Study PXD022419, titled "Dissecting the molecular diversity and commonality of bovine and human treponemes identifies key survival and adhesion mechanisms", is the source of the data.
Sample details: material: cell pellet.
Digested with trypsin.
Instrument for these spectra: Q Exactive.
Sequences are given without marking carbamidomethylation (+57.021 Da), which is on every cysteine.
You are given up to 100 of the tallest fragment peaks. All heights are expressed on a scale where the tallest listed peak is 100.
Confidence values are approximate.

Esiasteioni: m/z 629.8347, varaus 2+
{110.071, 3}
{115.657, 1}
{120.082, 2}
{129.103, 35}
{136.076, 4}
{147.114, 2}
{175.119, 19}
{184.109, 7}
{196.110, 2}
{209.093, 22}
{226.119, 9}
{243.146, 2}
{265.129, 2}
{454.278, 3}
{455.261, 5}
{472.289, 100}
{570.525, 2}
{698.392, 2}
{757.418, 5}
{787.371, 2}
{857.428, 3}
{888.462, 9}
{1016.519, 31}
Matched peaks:
175.119 y1 +R
472.289 y4 +PSI
757.418 y7 +LGD
888.462 y8 +M
1016.519 y10 +GA
243.146 b2 +NK
787.371 b8
454.278 y4-18
455.261 y4-17
226.119 b2-17
Call: NKGAMLGDPSIR, probability 90%
Error: +3.9 ppm
Explained intensity: 68%
Backbone bonds with an ion: 5 of 11
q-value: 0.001
Residues the ladder does not order: N1-K2, G3-A4, L6-D8, P9-I11